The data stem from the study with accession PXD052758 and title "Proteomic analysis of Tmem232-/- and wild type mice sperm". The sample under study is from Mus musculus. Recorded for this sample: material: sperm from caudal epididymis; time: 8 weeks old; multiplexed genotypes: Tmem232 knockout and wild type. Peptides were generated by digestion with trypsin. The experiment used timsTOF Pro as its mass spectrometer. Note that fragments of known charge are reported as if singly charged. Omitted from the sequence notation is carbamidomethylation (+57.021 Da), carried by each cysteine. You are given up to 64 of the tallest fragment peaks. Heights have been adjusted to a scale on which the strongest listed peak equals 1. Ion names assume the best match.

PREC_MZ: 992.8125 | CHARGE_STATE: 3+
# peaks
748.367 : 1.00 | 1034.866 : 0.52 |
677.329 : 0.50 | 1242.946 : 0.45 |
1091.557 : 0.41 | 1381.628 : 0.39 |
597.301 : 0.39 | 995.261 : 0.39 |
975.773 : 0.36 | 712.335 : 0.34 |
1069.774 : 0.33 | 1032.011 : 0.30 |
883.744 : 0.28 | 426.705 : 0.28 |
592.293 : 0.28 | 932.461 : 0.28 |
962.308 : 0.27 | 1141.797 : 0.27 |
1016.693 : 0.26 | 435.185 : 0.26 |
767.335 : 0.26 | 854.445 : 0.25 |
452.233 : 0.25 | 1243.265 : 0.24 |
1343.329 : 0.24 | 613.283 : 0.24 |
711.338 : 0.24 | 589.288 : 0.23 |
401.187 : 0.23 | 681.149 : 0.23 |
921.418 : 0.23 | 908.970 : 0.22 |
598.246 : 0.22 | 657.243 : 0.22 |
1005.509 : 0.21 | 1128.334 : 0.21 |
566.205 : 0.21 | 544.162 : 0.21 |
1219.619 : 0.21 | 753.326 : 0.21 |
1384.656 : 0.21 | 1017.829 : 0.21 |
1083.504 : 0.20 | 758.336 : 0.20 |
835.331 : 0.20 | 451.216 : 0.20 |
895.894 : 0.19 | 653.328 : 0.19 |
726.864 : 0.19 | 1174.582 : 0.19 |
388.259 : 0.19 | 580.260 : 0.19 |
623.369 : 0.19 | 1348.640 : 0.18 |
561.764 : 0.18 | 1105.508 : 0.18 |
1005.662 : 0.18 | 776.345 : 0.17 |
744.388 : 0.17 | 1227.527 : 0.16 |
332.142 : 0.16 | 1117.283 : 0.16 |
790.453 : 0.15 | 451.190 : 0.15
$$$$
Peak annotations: 388.259 [y_4], 677.329 [y_6 +EC], 748.367 [y_7 +A], 1005.509 [y_10 +SAV], 1384.656 [y_13 +SEY], 711.338 [b_6]
Plausible peptides:
* VAVDYYGPCQAVGVLSEYSAVAECAAVK	0.60
* other	0.40
Neutral mass: 2975.416 Da